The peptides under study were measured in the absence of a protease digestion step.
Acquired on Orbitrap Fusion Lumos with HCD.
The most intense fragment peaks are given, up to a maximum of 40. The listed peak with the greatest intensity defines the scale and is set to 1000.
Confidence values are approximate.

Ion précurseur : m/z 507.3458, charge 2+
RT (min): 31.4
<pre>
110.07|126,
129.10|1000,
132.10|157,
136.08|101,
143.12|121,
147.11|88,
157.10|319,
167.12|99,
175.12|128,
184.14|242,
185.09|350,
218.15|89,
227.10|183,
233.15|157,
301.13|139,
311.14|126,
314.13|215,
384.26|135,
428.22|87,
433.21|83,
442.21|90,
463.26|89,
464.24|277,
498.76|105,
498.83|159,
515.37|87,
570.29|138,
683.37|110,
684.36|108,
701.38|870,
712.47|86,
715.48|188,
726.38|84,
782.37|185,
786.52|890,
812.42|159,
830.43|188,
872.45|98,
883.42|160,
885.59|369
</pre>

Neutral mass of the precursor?
The calculation (m/z − 1.00728) × 2 returns 1012.677 Da.

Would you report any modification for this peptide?
No, nothing to report.

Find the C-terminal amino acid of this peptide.
Residue: arginine (R).

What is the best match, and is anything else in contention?
  KVASLLVKR (secure, 99%)

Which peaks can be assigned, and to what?
175.12 [y1], 515.37 [y4], 715.48 [y6], 786.52 [y7], 885.59 [y8], 498.83 [precursor-NH3^2]
Likely co-fragmented peptide: SPEPKDQTL/2 at m/z 507.76, with 132.10 [y1], 185.09 [b2], 233.15 [y2], 314.13 [b3], 701.38 [y6], 782.37 [b7], 830.43 [y7], 883.42 [b8]